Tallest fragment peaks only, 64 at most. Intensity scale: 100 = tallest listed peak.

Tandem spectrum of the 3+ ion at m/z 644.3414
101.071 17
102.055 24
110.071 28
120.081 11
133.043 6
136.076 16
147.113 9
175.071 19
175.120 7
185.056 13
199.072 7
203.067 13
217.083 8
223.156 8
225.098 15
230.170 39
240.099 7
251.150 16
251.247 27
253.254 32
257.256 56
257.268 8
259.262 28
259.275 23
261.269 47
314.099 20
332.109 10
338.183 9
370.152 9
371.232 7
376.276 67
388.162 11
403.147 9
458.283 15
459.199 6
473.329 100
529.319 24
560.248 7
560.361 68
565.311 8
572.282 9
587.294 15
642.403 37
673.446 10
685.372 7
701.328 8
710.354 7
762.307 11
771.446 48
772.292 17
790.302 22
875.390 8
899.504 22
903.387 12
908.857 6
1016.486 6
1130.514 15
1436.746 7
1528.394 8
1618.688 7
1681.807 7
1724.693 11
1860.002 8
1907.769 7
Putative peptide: DSEAYSHLLNQISPK(tmt)
Certainty: 99%
Next best: -
Calculated mass: 1929.9999 Da | Precursor error: +1.3 ppm | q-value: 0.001 | Protein's organism: Mytilus galloprovincialis | Stretches of unproven order: D1-S2, Y5-H7
Interpreted peaks: {"y1": 376.276, "y2": 473.329, "y3": 560.361, "y4": 673.446, "y6^2": 458.283, "b2": 203.067, "b3": 332.109, "b4": 403.147, "b7": 790.302, "b8": 903.387, "b10": 1130.514, "b2-H2O": 185.056, "b3-H2O": 314.099, "b7-H2O": 772.292, "a2": 175.071, "a7": 762.307, "a8": 875.390, "internal SE-H2O": 199.072, "internal SE": 217.083, "internal HL-CO": 223.156, "internal SH": 225.098, "internal HL": 251.150, "internal SHL": 338.183, "internal YSH-H2O": 370.152, "internal YSH": 388.162, "internal AYSH": 459.199, "imm. Q": 101.071, "imm. E": 102.055, "imm. H": 110.071, "imm. Y": 136.076, "whole tag": 230.170}

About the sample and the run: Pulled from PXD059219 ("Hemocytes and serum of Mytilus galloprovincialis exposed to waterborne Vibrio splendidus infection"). The sample originates from Mytilus galloprovincialis. Experimental condition: run type: fraction series; material: hemocytes; tmt mix: 5 control and 5 Vibrio splendidus infected pools; fraction: high pH fraction 4. For digestion, trypsin was used. MS used: LTQ Orbitrap Elite.